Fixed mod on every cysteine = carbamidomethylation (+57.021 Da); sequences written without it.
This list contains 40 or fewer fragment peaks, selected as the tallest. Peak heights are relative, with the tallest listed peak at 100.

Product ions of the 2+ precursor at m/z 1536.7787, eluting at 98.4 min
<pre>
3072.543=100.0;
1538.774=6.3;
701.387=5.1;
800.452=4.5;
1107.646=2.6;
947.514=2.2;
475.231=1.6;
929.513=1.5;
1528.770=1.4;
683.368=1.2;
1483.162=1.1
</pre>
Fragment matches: 475.23 [y4], 1107.65 [y10], 701.39 [b7], 800.45 [b8 +V], 947.51 [b9 +F], 683.37 [b7-H2O], 929.51 [b9-H2O], 3072.54 [precursor]
Possible peptides:
* TLTGNTIVFGFGGTYECFPPLVLIGNER - possible
Precursor neutral mass: 3071.543 Da

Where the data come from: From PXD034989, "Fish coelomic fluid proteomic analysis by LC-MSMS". Digestion: trypsin. Instrument of acquisition: timsTOF Pro.